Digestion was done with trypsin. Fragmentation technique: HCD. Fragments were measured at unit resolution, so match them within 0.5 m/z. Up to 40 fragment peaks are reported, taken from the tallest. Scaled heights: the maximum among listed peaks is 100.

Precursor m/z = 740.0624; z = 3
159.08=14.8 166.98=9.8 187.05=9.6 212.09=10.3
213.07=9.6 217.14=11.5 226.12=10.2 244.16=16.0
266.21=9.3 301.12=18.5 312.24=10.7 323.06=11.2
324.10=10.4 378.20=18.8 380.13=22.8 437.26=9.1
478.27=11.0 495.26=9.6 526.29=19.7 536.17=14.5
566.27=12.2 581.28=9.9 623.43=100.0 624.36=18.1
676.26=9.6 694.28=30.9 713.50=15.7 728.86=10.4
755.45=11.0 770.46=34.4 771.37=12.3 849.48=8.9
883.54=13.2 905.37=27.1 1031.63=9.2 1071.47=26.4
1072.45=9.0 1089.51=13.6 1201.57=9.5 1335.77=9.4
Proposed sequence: C(+57.02)PPPELPGGPSVFIFPPK(+57.02)PK
Confidence: long shot
Other possibilities: none in contention
Matched peaks:
- 226.12: y(2)-H2O
- 244.16: y(2)
- 312.24: y(5)(2+)
- 526.29: y(4)
- 536.17: b(11)-H2O(2+)
- 581.28: b(5)
- 623.43: y(5)
- 624.36: y(5) 13C
- 676.26: b(6)-H2O
- 694.28: b(6)
- 770.46: y(6)
- 771.37: y(6) 13C
- 883.54: y(7)
- 905.37: b(9)
- 1071.47: b(11)-H2O
- 1072.45: b(11)-H2O 13C
- 1089.51: b(11)
- 1335.77: b(13)